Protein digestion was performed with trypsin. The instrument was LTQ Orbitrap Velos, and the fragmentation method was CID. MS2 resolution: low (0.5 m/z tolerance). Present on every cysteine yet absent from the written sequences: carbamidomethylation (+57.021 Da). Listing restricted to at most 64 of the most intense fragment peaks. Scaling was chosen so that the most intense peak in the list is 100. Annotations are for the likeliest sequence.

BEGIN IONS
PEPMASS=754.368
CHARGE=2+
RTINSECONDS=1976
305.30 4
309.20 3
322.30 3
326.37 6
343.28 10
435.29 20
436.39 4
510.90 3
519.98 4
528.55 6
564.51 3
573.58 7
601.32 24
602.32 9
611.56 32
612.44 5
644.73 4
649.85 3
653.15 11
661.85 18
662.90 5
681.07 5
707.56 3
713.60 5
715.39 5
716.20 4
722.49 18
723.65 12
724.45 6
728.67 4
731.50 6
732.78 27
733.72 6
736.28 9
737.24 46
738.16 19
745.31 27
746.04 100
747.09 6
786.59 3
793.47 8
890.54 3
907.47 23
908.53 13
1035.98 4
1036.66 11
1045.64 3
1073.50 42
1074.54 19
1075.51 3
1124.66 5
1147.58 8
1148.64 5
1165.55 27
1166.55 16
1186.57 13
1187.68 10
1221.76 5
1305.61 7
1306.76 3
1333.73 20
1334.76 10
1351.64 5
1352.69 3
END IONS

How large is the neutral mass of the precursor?
A neutral mass of 1506.721 Da follows from (m/z − 1.00728) × 2.

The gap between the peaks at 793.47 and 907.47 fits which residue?
They sit 114.00 apart, and that matches asparagine (N) (residue mass 114.04).

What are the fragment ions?
y(2) = 322.30, y(3) = 435.29, y(6) = 722.49, y(7) = 793.47, y(8) = 907.47, y(9) = 1036.66, y(10) = 1165.55, b(2) = 343.28, b(4) = 601.32, b(5) = 715.39, b(9) = 1073.50, b(10) = 1186.57, b(11) = 1333.73, y(2)-NH3 = 305.30, y(8)-NH3 = 890.54, y(10)-H2O = 1147.58, a(11) = 1305.61, prec-H2O++ = 745.31, y(3) isotope = 436.39, b(4) isotope = 602.32, y(8) isotope = 908.53, b(9) isotope = 1074.54, y(10) isotope = 1166.55, b(10) isotope = 1187.68, b(11) isotope = 1334.76

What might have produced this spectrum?
WREENAGTEIFR (confidence 99%)

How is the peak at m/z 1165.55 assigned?
Peak m/z 1165.55 -> y(10): the last 10 residues (EENAGTEIFR), charge 1+.

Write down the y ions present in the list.
y2, y3, y6, y7, y8, y9 and y10.

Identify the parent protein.
Inositol hexakisphosphate and diphosphoinositol-pentakisphosphate kinase (BN1723_004772, A0A0G4N1W9), residues 804 to 815; number of other genes with the same peptide: 5.

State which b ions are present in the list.
b2, b4, b5, b9, b10 and b11.